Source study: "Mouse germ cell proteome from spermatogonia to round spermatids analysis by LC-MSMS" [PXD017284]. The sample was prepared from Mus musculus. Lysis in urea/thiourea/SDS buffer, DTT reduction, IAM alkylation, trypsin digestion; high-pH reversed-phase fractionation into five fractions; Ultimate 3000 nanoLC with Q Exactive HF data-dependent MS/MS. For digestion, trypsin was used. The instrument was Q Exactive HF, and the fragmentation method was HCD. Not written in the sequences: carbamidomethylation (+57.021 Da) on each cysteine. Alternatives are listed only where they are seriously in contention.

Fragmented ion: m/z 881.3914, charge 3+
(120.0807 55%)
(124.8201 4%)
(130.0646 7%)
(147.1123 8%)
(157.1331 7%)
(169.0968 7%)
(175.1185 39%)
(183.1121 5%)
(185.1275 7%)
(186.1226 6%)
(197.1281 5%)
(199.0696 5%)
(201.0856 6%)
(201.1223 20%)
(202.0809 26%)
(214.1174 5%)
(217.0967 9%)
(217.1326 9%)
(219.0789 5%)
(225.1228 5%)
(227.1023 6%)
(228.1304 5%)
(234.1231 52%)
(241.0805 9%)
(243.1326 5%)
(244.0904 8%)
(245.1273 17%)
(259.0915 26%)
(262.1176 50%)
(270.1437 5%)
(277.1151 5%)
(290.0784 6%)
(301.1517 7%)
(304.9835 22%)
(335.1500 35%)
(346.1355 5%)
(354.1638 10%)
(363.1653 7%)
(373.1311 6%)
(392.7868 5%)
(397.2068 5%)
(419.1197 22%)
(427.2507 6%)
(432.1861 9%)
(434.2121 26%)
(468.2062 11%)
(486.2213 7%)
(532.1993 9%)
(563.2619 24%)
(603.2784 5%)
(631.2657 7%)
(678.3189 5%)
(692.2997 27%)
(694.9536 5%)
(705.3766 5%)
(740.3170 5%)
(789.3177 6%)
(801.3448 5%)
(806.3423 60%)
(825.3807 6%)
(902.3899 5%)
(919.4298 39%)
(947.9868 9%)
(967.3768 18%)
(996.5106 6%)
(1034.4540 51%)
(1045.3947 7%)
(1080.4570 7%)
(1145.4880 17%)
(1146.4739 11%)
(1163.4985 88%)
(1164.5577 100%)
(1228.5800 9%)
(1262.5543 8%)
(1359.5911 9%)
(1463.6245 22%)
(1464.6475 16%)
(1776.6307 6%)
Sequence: NFTSVCEELVSNVEDLNEEVCR [0.99]
Mods: only the fixed ones; Molecular formula: C108H172N30O43S2; Theoretical neutral mass: 2641.1636 Da; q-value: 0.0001; Observed mass: 2641.152 Da; Order not shown by the fragments: N1-F2, S4-E8, S11-N12
Interpreted peaks: {"y1 +R": 175.1185, "y2 +C": 335.1500, "y3 +V": 434.2121, "y4 +E": 563.2619, "y5 +E": 692.2997, "y6 +N": 806.3423, "y7 +L": 919.4298, "y8 +D": 1034.4540, "y9 +E": 1163.4985, "y10 +V": 1262.5543, "y12 +SN": 1463.6245, "b2 +NF": 262.1176, "b3 +T": 363.1653, "b8": 967.3768, "b9 +L": 1080.4570, "y6-NH3": 789.3177, "y7-NH3": 902.3899, "y9-H2O": 1145.4880, "y9-NH3": 1146.4739, "y11-NH3": 1359.5911, "b3-NH3": 346.1355, "b4-H2O": 432.1861, "a2": 234.1231, "int. NV-CO": 186.1226, "int. SN": 202.0809, "int. NV": 214.1174, "int. EL-H2O": 225.1228, "int. EE-H2O": 241.0805, "int. EL": 243.1326, "int. NE": 244.0904, "int. EE": 259.0915, "int. CE": 290.0784, "int. VSN": 301.1517, "int. NEE": 373.1311, "int. CEE": 419.1197, "int. LNEE": 486.2213, "immonium F": 120.0807}